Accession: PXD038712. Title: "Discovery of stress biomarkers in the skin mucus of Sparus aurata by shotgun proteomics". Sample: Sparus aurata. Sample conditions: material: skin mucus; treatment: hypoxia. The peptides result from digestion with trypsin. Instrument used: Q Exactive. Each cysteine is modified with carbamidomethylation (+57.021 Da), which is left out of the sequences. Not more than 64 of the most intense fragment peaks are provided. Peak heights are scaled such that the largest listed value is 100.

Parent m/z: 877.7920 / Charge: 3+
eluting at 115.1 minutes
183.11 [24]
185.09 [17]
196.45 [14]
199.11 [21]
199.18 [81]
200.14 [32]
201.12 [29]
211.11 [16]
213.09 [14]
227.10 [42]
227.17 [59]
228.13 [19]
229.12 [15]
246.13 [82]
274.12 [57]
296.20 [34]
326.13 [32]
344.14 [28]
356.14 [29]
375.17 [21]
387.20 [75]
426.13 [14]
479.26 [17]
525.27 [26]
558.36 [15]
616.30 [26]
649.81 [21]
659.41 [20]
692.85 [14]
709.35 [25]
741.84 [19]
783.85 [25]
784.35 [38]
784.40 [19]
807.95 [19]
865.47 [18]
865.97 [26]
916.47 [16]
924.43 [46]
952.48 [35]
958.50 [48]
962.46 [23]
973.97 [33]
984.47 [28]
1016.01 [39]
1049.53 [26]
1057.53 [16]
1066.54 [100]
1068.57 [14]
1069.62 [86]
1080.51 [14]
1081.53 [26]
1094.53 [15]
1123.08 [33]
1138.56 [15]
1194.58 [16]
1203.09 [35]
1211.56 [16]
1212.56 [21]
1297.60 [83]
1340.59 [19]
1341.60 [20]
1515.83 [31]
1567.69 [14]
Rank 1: ILCLTDGEDVGSSSKPDVVTANLIK (strong, 90%)
Mods: only the fixed ones | Monoisotopic mass: 2630.3473 Da | Precursor error: +2.6 ppm | Intensity explained: 41% | Bond coverage: 11 of 24 | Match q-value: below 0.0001 | From protein: UBC core domain-containing protein (LOC115589783, A0A671TNC2) | Residues: 347-371 | Organism: Sparus aurata | Residues the ladder does not order: G7-E8, G11-K15, P16-V19, A21-K25
Peak labels:
183.11 [24] = unassigned
185.09 [17] = unassigned
196.45 [14] = unassigned
199.11 [21] = unassigned
199.18 [81] = a2
200.14 [32] = unassigned
201.12 [29] = unassigned
211.11 [16] = unassigned
213.09 [14] = unassigned
227.10 [42] = unassigned
227.17 [59] = b2
228.13 [19] = unassigned
229.12 [15] = unassigned
246.13 [82] = unassigned
274.12 [57] = unassigned
296.20 [34] = unassigned
326.13 [32] = int. EDV-H2O
344.14 [28] = int. EDV
356.14 [29] = unassigned
375.17 [21] = int. CLT
387.20 [75] = b3
426.13 [14] = unassigned
479.26 [17] = unassigned
525.27 [26] = unassigned
558.36 [15] = y5
616.30 [26] = unassigned
649.81 [21] = unassigned
659.41 [20] = y6
692.85 [14] = unassigned
709.35 [25] = unassigned
741.84 [19] = unassigned
783.85 [25] = unassigned
784.35 [38] = unassigned
784.40 [19] = unassigned
807.95 [19] = y16²⁺
865.47 [18] = y17²⁺
865.97 [26] = y17²⁺ iso1
916.47 [16] = unassigned
924.43 [46] = unassigned
952.48 [35] = unassigned
958.50 [48] = y19²⁺
962.46 [23] = unassigned
973.97 [33] = unassigned
984.47 [28] = unassigned
1016.01 [39] = y20²⁺
1049.53 [26] = unassigned
1057.53 [16] = y21-H2O²⁺
1066.54 [100] = y21²⁺
1068.57 [14] = unassigned
1069.62 [86] = y10
1080.51 [14] = unassigned
1081.53 [26] = unassigned
1094.53 [15] = unassigned
1123.08 [33] = y22²⁺
1138.56 [15] = unassigned
1194.58 [16] = y23-NH3²⁺
1203.09 [35] = y23²⁺
1211.56 [16] = unassigned
1212.56 [21] = unassigned
1297.60 [83] = unassigned
1340.59 [19] = unassigned
1341.60 [20] = unassigned
1515.83 [31] = y15
1567.69 [14] = unassigned